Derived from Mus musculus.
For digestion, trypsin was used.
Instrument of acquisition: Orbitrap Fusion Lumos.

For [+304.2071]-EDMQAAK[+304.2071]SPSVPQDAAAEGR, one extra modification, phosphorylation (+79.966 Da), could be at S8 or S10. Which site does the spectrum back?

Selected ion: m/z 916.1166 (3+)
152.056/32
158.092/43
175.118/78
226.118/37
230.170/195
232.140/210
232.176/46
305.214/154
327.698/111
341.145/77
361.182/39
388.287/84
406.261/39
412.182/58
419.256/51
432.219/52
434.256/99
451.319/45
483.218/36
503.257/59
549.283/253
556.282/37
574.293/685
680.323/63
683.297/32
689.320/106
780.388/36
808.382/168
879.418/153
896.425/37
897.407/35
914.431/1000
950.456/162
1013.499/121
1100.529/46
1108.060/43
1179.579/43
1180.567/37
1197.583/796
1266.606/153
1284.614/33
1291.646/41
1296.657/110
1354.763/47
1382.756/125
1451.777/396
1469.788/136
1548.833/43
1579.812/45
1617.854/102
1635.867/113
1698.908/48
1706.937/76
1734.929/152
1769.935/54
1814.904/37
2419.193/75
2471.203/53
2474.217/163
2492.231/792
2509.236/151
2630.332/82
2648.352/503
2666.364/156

A modification at S8 accounts for y11 at 1100.529 and y12 at 1197.583, whereas one at S10 does not. The peptide is [+304.2071]-EDMQAAK[+304.2071]S[+79.9663]PSVPQDAAAEGR; the site is S8.

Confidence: very strong
Labelled peaks: 158.092 -> y1-NH3 | 175.118 -> y1 | 226.118 -> internal PQ | 232.140 -> y2 | 305.214 -> cleaved tag | 341.145 -> internal PQD | 361.182 -> y3 | 406.261 -> a1 | 412.182 -> internal PQDA | 432.219 -> y4 | 434.256 -> b1 | 483.218 -> internal PQDAA | 503.257 -> y5 | 549.283 -> b2 | 556.282 -> y6-H2O | 574.293 -> y6 | 680.323 -> b3 | 689.320 -> y7 | 780.388 -> a4 | 808.382 -> b4 | 879.418 -> b5 | 896.425 -> y9-H2O | 897.407 -> y9-NH3 | 914.431 -> y9 | 950.456 -> b6 | 1013.499 -> y10 | 1100.529 -> y11 | 1108.060 -> y19-H3PO4++ | 1179.579 -> y12-H2O | 1180.567 -> y12-NH3 | 1197.583 -> y12 | 1266.606 -> y13-H3PO4 | 1354.763 -> a7 | 1382.756 -> b7 | 1451.777 -> b8-H3PO4 | 1548.833 -> b9-H3PO4 | 1635.867 -> b10-H3PO4 | 1698.908 -> y14-H3PO4 | 1734.929 -> b11-H3PO4 | 1769.935 -> y15-H3PO4 | 1814.904 -> b11-H2O